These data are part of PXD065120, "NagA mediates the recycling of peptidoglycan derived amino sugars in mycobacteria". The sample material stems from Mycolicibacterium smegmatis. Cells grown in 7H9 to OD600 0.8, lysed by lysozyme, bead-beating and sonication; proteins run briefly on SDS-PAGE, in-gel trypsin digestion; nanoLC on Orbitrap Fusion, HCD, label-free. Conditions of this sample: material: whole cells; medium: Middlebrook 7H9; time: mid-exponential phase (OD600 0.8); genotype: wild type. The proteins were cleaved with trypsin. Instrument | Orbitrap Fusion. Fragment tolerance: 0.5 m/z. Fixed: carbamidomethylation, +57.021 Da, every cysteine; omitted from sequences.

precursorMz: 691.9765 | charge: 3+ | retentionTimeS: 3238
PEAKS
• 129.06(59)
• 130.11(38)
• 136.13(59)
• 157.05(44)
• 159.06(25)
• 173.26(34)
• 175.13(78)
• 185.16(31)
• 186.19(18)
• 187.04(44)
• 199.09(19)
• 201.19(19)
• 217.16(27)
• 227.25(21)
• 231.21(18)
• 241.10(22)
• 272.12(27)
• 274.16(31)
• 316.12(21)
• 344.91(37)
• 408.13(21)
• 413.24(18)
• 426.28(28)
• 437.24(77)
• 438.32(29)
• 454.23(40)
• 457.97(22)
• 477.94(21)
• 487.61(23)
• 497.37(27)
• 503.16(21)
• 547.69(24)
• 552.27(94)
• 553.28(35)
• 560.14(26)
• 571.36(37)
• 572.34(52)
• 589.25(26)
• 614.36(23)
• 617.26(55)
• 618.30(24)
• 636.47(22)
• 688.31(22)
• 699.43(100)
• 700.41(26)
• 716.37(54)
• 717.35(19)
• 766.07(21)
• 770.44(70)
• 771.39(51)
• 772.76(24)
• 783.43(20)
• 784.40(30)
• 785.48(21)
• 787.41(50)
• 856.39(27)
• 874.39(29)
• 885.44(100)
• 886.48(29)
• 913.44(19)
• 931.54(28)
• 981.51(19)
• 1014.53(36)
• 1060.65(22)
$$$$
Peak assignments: 175.13 y1+, 274.16 y2+, 437.24 y3+, 552.27 y4+, 699.43 y5+, 770.44 y6+, 885.44 y7+, 1014.53 y8+, 572.34 y9++, 454.23 b5+, 617.26 b6+, 716.37 b7+, 787.41 b8+, 874.39 b9+, 931.54 b10+, 688.31 b14++, 157.05 y1-H2O+, 856.39 b9-H2O+, 913.44 b10-H2O+, 136.13 Imm-Y, 438.32 y3+ 13C, 553.28 y4+ 13C, 618.30 b6+ 13C, 700.41 y5+ 13C, 717.35 b7+ 13C, 886.48 y7+ 13C
Candidate sequences:
* SGTAHYVASGEQ(deam)DAFDYVR [0.95]
PTMs: deamidation on Q12
Chemical formula: C90H128N24O33
Calculated mass: 2072.9076 Da
Share of listed intensity explained: 55%